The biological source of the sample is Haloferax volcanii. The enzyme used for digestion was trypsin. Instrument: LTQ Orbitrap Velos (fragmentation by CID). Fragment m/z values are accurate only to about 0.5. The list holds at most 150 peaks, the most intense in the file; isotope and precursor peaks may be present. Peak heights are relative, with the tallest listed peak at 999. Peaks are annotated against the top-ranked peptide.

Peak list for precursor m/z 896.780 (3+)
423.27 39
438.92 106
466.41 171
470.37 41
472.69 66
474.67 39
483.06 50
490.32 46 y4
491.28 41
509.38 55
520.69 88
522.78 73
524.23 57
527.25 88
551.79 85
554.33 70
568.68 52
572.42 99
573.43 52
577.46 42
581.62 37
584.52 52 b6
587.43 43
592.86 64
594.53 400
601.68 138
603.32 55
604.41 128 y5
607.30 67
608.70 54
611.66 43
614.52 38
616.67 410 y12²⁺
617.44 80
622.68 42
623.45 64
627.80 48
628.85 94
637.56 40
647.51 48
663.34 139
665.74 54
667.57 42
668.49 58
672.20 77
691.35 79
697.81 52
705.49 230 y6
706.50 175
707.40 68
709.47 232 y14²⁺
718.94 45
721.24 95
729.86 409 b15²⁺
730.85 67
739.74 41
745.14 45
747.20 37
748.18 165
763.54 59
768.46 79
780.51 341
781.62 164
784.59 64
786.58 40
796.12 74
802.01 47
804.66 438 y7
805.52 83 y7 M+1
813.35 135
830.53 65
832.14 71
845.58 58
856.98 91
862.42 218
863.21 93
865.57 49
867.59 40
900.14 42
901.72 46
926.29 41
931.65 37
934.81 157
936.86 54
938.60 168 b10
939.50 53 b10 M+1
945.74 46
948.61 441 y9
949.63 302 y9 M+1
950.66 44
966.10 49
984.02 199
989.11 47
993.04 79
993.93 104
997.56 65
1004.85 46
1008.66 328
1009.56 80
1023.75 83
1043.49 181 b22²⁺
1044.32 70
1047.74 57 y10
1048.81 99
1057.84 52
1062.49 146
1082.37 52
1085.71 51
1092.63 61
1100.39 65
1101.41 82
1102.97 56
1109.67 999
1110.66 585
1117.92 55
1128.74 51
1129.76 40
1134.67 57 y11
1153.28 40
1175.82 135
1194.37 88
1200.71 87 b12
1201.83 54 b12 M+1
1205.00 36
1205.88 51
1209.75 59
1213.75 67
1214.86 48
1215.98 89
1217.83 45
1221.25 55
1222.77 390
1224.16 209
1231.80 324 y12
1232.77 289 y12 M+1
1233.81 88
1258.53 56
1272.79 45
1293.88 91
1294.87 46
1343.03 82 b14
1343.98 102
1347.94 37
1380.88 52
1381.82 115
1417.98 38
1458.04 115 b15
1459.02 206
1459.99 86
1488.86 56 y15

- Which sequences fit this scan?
  AALDGRGPSIYVAADPSVGSVTNGEER
Est. probability: 0.99